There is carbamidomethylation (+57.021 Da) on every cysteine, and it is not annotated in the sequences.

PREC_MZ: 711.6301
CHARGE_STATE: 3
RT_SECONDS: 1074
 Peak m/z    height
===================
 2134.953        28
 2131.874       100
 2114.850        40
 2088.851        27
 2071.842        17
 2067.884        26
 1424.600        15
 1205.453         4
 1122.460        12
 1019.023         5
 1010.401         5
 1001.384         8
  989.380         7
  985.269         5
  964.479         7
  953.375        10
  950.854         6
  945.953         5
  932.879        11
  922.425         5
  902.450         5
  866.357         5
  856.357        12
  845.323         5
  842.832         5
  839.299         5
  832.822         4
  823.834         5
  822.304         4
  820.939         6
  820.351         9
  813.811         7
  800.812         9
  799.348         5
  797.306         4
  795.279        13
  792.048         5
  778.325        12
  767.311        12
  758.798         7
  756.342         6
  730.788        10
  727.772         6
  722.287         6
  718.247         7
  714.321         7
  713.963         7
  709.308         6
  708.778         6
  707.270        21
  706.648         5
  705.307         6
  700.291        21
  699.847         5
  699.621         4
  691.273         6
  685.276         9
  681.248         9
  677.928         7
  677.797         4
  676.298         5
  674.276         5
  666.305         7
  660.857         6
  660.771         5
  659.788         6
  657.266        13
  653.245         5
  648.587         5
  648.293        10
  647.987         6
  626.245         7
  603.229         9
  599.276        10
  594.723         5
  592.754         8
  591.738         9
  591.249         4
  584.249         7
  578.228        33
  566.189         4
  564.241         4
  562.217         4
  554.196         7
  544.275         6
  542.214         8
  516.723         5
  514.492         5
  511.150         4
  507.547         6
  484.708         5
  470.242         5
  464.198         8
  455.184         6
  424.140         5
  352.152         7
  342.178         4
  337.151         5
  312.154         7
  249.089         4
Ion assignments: 464.198 is y(3)+ +CER, 578.228 is y(4)+ +N, 707.270 is y(5)+ +E, 820.351 is y(6)+ +L, 1205.453 is y(9)+ +VD(al)M(ox), 603.229 is y(9)++, 953.375 is y(16)++, 1010.401 is y(17)++ +N, 599.276 is b(6)+, 594.723 is y(9)-NH3++, 758.798 is y(12)-H2O++, 1001.384 is y(17)-H2O++
Best match: LNGDAQDTIVDM(ox)LENCER + an aluminium ion in place of three protons (+23.958 Da) (site open) (confidence 0.40)

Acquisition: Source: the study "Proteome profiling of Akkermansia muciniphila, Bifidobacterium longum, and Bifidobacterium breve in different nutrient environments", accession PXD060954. Sample from Akkermansia muciniphila ATCC BAA-835. Sample conditions: strain: ATCC BAA-835; treatment: monoculture; medium: BHI base medium; material: cell pellet; time: 24 h. Enzymatic digestion was performed using trypsin. The measurements were made on timsTOF Pro.